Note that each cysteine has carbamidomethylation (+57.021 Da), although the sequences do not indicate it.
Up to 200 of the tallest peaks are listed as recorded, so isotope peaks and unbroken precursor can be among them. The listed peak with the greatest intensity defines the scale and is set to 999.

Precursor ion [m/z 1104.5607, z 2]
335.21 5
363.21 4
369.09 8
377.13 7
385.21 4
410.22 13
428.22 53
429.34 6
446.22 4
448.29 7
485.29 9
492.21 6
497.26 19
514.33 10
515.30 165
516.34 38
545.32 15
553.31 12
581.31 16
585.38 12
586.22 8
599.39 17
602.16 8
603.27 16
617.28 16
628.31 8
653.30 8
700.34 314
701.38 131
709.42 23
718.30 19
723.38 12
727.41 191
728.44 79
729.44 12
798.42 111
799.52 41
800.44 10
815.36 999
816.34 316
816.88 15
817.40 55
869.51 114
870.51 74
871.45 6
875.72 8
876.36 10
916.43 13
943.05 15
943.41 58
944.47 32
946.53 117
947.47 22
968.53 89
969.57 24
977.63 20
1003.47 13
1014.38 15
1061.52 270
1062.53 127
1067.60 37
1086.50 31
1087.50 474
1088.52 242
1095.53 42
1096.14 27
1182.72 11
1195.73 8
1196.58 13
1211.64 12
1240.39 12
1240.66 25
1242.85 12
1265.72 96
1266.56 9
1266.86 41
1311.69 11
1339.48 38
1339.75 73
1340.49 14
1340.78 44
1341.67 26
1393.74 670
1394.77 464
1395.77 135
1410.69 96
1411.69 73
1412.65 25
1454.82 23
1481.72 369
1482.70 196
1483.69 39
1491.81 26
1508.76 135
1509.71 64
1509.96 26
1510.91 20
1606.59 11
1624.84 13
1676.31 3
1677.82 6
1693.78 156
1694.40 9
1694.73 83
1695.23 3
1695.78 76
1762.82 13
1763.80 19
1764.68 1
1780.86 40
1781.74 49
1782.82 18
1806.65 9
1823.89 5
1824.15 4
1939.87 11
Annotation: 428.22 (y4), 515.30 (y5 +S), 727.41 (y7 +PD), 798.42 (y8 +A), 869.51 (y9 +A), 968.53 (y10 +V), 1067.60 (y11 +V), 1265.72 (y13 +PT), 1393.74 (y15 +GA), 1508.76 (y16 +N(deam)), 700.34 (b6), 815.36 (b7 +N(deam)), 943.41 (b9 +GA), 1240.66 (b12 +PTV), 1339.75 (b13 +V), 1410.69 (b14 +A), 1481.72 (b15 +A), 1693.78 (b17 +PD), 1780.86 (b18 +S), 709.42 (y7-H2O), 1491.81 (y16-NH3), 1095.53 (precursor-H2O++), 429.34 (y4 iso1), 516.34 (y5 iso1), 701.38 (b6 iso1), 728.44 (y7 iso1), 799.52 (y8 iso1), 816.34 (b7 iso1), 870.51 (y9 iso1), 944.47 (b9 iso1), 969.57 (y10 iso1), 1266.56 (y13 iso1), 1394.77 (y15 iso1), 1411.69 (b14 iso1), 1482.70 (b15 iso1), 1509.71 (y16 iso1), 1781.74 (b18 iso1)
Interpretation: IRDEADN(deam)GAPTVVAAPDSPLAK
Confidence in the match: 99%
Close rivals: nothing close
Molecular formula: C94H154N26O35
Calculated monoisotopic mass: 2207.1070 Da
Precursor error: -0.1 ppm
Cleavages seen: 10 of 21
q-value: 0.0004
Stretches of unproven order: I1-D6, G8-A9, P10-T11, P16-D17, P19-K22

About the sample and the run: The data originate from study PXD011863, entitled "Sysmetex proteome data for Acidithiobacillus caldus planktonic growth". Biological source: Acidithiobacillus caldus. Sample details: material: planktonic cells. The sample was digested using trypsin. Instrument used: LTQ Orbitrap Elite. Fragment masses are of low resolution, good to about 0.5 m/z.